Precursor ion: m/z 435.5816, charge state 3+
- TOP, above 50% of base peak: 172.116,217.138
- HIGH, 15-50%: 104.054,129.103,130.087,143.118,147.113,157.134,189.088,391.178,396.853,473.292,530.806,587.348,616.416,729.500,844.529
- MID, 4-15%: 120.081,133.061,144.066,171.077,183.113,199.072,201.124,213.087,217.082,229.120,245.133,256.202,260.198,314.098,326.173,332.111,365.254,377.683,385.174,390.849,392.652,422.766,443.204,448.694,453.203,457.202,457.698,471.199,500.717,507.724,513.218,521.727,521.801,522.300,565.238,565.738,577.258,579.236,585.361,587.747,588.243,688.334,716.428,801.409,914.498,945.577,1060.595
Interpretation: MIN(+0.98)TDLSRILK
ID confidence: very strong, 99%
Chemical formula: C56H101N15O18S | Calculated mass: 1303.7170 Da | Backbone bonds with an ion: 8 of 10 | Protein's organism: Homo sapiens | Order not fixed by the main ion series: S7-I9
Explained peaks:
M immonium	104.054
y1-H2O	129.103
y1-NH3	130.087
y1	147.113
internal-LS-H2O	183.113
internal-N(+0.98)T-CO	189.088
internal-N(+0.98)T-H2O	199.072
internal-LS	201.124
internal-N(+0.98)T	217.082
a2	217.138
internal-IN(+0.98)	229.120
b2	245.133
y2	260.198
internal-N(+0.98)TD-H2O	314.098
internal-N(+0.98)TD	332.111
y6++	365.254
y7++	422.766
y8++	473.292
y9-H2O++	521.801
y9-H2O++ isotope	522.300
y9++	530.806
y10++	587.348
y5	616.416
y6	729.500
y7	844.529
y8	945.577
y9	1060.595

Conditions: Organism: Homo sapiens. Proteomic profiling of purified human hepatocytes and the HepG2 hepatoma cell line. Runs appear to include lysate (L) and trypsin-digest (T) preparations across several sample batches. Recorded for this sample: method: Q Exactive, LC-MS/MS. Digest: trypsin. How were the ions fragmented? By HCD.